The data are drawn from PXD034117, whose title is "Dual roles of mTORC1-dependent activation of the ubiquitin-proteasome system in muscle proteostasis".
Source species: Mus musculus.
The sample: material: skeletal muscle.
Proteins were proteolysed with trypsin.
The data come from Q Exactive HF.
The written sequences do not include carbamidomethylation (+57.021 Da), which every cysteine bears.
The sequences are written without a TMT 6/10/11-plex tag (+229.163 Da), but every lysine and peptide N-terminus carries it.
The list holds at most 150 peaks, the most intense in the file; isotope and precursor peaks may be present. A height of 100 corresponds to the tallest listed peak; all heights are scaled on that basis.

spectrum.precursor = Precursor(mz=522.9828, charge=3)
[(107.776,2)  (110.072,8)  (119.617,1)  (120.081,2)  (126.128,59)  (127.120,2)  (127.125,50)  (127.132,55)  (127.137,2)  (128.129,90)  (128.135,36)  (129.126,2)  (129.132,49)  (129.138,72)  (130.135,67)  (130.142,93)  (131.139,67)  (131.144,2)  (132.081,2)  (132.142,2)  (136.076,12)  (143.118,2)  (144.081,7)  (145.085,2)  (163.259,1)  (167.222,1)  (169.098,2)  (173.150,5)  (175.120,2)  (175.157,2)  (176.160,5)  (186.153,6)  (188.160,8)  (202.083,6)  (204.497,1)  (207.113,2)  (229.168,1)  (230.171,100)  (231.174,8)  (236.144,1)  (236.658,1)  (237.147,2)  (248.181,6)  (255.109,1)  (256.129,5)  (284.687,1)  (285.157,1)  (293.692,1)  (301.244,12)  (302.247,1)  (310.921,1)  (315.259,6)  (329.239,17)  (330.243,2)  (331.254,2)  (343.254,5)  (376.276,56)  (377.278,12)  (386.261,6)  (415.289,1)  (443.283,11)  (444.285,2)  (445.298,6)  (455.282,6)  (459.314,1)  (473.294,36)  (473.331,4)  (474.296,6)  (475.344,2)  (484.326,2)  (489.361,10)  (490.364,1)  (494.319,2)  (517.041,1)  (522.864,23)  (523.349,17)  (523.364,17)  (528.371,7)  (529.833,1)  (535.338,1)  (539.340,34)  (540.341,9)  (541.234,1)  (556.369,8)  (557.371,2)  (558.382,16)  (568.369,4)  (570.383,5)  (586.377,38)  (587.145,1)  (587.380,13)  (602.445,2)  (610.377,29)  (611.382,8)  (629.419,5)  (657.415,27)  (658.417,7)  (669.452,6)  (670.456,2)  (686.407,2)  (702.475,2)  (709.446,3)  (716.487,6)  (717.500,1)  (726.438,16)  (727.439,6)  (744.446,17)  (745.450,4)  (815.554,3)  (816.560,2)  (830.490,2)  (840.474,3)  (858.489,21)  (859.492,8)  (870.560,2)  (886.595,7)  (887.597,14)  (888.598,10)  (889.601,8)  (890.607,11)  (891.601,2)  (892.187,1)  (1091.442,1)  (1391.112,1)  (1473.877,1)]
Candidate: VGSLASNVAYK (confident, 99%)
Monoisotopic mass: 1565.9183 Da
Precursor mass error: +5.3 ppm
Matched intensity: 80%
Cleavages seen: 10 of 10
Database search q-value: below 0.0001
From protein: Nebulin-related-anchoring protein (Nrap, Q80XB4)
Neutral mass: 1565.927 Da
Peak labels: 126.128 reporter | 127.120 reporter | 127.125 reporter | 127.132 reporter | 127.137 reporter | 128.129 reporter | 128.135 reporter | 129.126 reporter | 129.132 reporter | 129.138 reporter | 130.135 reporter | 130.142 reporter | 131.139 reporter | 131.144 reporter | 132.142 reporter M+1 | 136.076 Imm-Y | 202.083 int SN | 230.171 cleaved tag | 231.174 cleaved tag M+1 | 285.157 int NVA | 301.244 a1 | 302.247 a1 M+1 | 329.239 b1 | 330.243 b1 M+1 | 376.276 y1 | 377.278 y1 M+1 | 386.261 b2 | 445.298 a3 | 455.282 b3-H2O | 473.294 b3 | 474.296 b3 M+1 | 539.340 y2 | 540.341 y2 M+1 | 558.382 a4 | 568.369 b4-H2O | 586.377 b4 | 587.380 b4 M+1 | 610.377 y3 | 611.382 y3 M+1 | 629.419 a5 | 657.415 b5 | 658.417 b5 M+1 | 709.446 y4 | 726.438 b6-H2O | 727.439 b6-H2O M+1 | 744.446 b6 | 745.450 b6 M+1 | 830.490 a7 | 840.474 b7-H2O | 858.489 b7 | 859.492 b7 M+1